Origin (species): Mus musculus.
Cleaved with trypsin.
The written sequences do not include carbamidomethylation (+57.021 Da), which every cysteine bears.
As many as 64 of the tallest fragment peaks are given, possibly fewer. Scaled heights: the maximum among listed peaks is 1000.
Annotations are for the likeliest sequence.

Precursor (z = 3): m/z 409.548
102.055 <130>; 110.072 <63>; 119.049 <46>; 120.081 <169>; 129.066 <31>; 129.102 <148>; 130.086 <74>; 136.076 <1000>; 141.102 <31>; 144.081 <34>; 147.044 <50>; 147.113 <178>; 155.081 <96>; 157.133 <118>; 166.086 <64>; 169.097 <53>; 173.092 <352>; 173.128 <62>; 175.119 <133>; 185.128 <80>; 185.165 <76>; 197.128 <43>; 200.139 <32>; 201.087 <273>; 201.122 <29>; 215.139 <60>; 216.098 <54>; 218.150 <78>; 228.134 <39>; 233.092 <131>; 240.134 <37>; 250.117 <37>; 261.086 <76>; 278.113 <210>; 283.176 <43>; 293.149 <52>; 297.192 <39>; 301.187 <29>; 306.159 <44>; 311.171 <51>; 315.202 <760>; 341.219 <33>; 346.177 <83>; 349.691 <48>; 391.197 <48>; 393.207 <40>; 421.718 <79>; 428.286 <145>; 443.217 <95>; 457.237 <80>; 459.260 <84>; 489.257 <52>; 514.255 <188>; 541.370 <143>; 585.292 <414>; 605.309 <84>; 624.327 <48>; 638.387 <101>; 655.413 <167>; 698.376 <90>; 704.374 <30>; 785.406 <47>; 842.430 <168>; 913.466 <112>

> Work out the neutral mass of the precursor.
M = (m/z − 1.00728) × 3 = 1225.622 Da.

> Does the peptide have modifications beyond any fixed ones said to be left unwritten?
Modifications to report: none.

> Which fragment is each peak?
immonium E 102.055, immonium H 110.072, a2 173.092, y1 175.119, b2 201.087, internal AGS 216.098, y5++ 293.149, y2 306.159, y6++ 349.691, y7++ 393.207, y8++ 421.718, y3 443.217, y9++ 457.237, y4 514.255, y5 585.292, y6 698.376, y7 785.406, y8 842.430, y9 913.466

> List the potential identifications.
1. AEIAGSIAAHMR (prob. 0.99)
Likely co-fragmented peptide: YNLLPAK (2+), giving y1 147.113, y2 218.150, b2 278.113, y3 315.202, b3 391.197, y4 428.286, y5 541.370, y6 655.413